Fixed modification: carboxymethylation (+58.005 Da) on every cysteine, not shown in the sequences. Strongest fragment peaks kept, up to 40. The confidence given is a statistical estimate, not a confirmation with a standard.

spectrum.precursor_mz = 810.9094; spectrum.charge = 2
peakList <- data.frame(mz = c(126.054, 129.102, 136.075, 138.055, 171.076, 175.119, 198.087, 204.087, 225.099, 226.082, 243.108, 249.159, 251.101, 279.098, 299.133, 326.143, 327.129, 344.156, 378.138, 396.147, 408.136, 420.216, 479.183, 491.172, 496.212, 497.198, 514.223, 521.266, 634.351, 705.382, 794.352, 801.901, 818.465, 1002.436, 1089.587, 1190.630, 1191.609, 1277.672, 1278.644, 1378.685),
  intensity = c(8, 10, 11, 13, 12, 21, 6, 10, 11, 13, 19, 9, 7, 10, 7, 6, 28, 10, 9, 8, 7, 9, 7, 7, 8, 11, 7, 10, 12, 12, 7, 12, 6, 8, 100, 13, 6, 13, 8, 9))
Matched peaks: 175.119: y1 | 225.099: b2-H2O | 226.082: b2-NH3 | 243.108: b2 | 326.143: b3-H2O | 327.129: b3-NH3 | 344.156: b3 | 420.216: y4 | 514.223: b5-H2O | 521.266: y5 | 634.351: y6 | 705.382: y7 | 801.901: precursor-H2O++ | 818.465: y8 | 1089.587: y11 | 1190.630: y12 | 1277.672: y13
Best candidate: QNTSTPSSLALTSASR
Confidence in the match: confident, 99%
Chemical formula: C65H113N21O27
Calculated monoisotopic mass: 1619.8115 Da
Mass error: -4.5 ppm
Share of listed intensity explained: 61%
Cleavages seen: 10 of 15
Source protein: Centrosomal protein of 170 kDa (CEP170, U3EPZ5)
Location: 859-874
Measured neutral mass: 1619.804 Da
Order not fixed by the main ion series: Q1-N2, P6-S8, S13-S15

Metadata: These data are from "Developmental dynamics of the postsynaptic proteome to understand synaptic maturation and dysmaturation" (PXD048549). Organisms in this study: Callithrix jacchus and Mus musculus. Sample conditions: health: normal; time: adult; extract: postsynaptic density fraction. The digesting enzyme was trypsin. Instrument = Q Exactive HF-X; fragmentation = HCD.